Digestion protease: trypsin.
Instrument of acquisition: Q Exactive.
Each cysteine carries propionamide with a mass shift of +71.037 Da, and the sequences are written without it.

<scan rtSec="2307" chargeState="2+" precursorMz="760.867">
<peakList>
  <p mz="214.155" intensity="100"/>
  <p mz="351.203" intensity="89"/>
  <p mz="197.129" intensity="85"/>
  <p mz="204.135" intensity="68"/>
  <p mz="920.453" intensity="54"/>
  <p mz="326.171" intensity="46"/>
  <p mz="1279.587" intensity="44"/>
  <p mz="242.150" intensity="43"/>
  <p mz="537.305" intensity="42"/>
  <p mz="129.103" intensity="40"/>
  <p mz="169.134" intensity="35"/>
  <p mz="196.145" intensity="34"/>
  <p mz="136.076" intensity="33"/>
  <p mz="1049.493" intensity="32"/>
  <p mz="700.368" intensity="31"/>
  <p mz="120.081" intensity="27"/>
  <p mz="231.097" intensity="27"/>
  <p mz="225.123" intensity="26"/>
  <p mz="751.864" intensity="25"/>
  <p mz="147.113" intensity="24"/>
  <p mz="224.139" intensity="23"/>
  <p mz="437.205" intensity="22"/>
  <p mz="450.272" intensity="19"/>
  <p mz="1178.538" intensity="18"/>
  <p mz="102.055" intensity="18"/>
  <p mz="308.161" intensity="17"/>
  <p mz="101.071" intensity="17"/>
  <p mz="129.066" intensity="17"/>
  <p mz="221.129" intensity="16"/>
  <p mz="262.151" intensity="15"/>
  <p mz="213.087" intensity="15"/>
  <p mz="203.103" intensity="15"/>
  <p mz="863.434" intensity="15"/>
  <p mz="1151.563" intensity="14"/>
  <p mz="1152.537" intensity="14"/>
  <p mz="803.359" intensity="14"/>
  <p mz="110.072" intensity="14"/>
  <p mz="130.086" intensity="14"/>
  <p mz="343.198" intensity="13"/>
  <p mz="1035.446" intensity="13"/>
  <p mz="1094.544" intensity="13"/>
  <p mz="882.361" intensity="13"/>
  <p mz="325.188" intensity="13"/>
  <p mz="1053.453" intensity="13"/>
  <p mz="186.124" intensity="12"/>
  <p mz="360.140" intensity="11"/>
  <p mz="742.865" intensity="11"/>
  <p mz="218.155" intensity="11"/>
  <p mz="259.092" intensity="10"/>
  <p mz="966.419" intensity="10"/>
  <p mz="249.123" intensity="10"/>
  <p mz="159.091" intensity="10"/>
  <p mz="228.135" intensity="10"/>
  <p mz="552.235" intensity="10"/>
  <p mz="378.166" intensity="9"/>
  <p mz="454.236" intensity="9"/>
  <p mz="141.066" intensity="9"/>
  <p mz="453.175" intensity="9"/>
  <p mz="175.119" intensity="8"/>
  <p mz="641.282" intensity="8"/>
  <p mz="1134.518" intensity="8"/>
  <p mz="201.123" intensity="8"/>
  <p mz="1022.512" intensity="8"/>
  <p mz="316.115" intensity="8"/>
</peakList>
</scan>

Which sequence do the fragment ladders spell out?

Precursor: m/z 760.867; charge: 2+; neutral mass: 1519.719 Da.

With water plus a proton (19.018) as the starting point, the y ladder from the C-terminus reads:
y1 147.113: +128.095 = K
y2 204.135: +57.022 = G
y3 351.203: +147.068 = F
y4 450.272: +99.069 = V
y5 537.305: +87.033 = S
y6 700.368: +163.063 = Y
y7 863.434: +163.066 = Y
y8 920.453: +57.019 = G
y9 1049.493: +129.040 = E
y10 1178.538: +129.045 = E
y11 1279.587: +101.049 = T
From the last y ion up to MH+: 241.14 = a gap, perhaps L/I + Q

Reading from the N-terminal end, the b series starts at a proton (1.007):
b2 242.150: +241.143 = a gap, perhaps L/I + Q
b3 343.198: +101.048 = T

Putting the steps together: [241.143]TEEGYYSVFGK. This is not a full sequence.

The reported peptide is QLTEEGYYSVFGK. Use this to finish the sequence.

- QL: calculated 241.143, observed 241.143
Total: 1519.719 Da calculated, 1519.719 Da from the precursor.

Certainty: secure
Fragment ions: 214.155 [a2], 351.203 [y3], 204.135 [y2], 920.453 [y8], 326.171 [b3-NH3], 1279.587 [y11], 242.150 [b2], 537.305 [y5], 129.103 [y1-H2O], 136.076 [immonium Y], 1049.493 [y9], 700.368 [y6], 120.081 [immonium F], 231.097 [internal TE], 225.123 [b2-NH3], 751.864 [precursor-H2O++], 147.113 [y1], 224.139 [b2-H2O], 450.272 [y4], 1178.538 [y10], 102.055 [immonium E], 101.071 [a1], 213.087 [internal TE-H2O], 203.103 [internal TE-CO], 863.434 [y7], 803.359 [b7-H2O], 130.086 [y1-NH3], 343.198 [b3], 325.188 [b3-H2O], 1053.453 [b9-H2O], 186.124 [y2-H2O], 360.140 [internal TEE], 259.092 [internal EE], 966.419 [b8-H2O], 641.282 [b6-NH3], 316.115 [internal EEG]